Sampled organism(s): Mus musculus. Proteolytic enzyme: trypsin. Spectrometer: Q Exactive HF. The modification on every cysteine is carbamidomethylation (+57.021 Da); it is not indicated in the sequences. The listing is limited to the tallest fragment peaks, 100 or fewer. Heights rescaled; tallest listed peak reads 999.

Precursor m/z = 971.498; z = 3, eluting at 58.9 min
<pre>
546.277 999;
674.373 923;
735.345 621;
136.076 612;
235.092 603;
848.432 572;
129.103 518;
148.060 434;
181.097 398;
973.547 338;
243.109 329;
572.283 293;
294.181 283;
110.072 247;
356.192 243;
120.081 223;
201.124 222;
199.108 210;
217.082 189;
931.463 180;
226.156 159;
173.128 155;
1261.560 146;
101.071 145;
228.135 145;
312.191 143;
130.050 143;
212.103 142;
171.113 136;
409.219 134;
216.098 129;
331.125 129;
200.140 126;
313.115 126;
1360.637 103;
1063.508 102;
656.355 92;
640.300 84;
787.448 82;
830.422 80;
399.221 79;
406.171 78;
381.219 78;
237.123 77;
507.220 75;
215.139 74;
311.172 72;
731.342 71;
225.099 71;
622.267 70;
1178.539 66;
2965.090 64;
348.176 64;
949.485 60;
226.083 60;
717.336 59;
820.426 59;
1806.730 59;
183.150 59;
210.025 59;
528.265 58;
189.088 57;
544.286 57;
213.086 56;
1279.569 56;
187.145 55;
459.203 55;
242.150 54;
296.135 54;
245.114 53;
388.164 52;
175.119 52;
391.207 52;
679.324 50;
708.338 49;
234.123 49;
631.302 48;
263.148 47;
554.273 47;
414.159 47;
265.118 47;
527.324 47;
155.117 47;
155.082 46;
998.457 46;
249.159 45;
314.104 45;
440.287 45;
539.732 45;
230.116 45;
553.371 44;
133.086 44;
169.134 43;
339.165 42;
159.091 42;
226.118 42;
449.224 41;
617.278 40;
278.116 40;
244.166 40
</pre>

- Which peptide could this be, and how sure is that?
  IASHYYITNDTVQTYNQLLKPTLSE
ID confidence: almost certain, 99%

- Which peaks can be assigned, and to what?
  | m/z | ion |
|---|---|
| 148.060 | y1 |
| 235.092 | y2 |
| 348.176 | y3 |
| 449.224 | y4 |
| 546.277 | y5 |
| 674.373 | y6 |
| 787.448 | y7 |
| 409.219 | b4 |
| 572.283 | b5 |
| 735.345 | b6 |
| 848.432 | b7 |
| 949.485 | b8 |
| 1178.539 | b10 |
| 640.300 | b11++ |
| 130.050 | y1-H2O |
| 217.082 | y2-H2O |
| 528.265 | y5-H2O |
| 656.355 | y6-H2O |
| 391.207 | b4-H2O |
| 554.273 | b5-H2O |
| 717.336 | b6-H2O |
| 830.422 | b7-H2O |
| 931.463 | b8-H2O |
| 631.302 | b11-H2O++ |
| 998.457 | b17-NH3++ |
| 244.166 | a3 |
| 544.286 | a5 |
| 171.113 | internal PT-CO |
| 173.128 | internal TV-CO |
| 181.097 | internal PT-H2O |
| 187.145 | internal IT-CO |
| 199.108 | internal PT |
| 200.140 | internal VQ-CO |
| 201.124 | internal TV |
| 215.139 | internal IT |
| 216.098 | internal TN |
| 225.099 | internal SH |
| 226.156 | internal KP |
| 228.135 | internal VQ |
| 237.123 | internal TY-CO |
| 242.150 | internal QL |
| 243.109 | internal NQ |
| 265.118 | internal TY |
| 294.181 | internal PTL-H2O |
| 296.135 | internal ASH |
| 312.191 | internal PTL |
| 313.115 | internal TND-H2O |
| 331.125 | internal TND |
| 356.192 | internal NQL |
| 388.164 | internal SHY |
| 399.221 | internal PTLS |
| 406.171 | internal YNQ |
| 440.287 | internal LKPT |
| 507.220 | internal QTYN |
| 101.071 | imm. Q |
| 110.072 | imm. H |
| 136.076 | imm. Y |

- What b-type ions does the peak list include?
  b4, b5, b6, b7, b8, b10 and b11.

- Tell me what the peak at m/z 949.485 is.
  Identity of m/z 949.485: b8 - the first 8 residues (IASHYYIT), charge 1+.

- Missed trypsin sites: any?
  Zero missed sites.

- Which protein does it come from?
  U5 small nuclear ribonucleoprotein 200 kDa helicase (Snrnp200, Q6P4T2), residues 987 to 1011.